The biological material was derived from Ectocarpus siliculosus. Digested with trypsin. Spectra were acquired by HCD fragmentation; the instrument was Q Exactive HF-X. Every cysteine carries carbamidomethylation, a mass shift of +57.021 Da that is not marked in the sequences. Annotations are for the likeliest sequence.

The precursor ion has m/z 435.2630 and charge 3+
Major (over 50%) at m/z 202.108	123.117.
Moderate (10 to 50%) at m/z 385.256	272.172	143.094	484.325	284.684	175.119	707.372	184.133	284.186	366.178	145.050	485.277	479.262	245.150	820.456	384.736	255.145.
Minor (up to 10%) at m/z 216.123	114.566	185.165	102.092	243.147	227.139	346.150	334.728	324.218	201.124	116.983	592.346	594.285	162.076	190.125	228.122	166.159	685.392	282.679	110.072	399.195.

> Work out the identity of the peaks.
y1 +R 175.119; y2 +P 272.172; y3 +I 385.256; y4 +V 484.325; b3 +LDH 366.178; b4 +L 479.262; b5 +I 592.346; b6 +D 707.372; b7 +L 820.456; y2-NH3 255.145; a2 201.124; imm(H) 110.072

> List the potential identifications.
LDHLIDLVIPR
Probability: 99%

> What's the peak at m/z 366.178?
For m/z 366.178, the assignment is b3: the first 3 residues (LDH), charge 1+.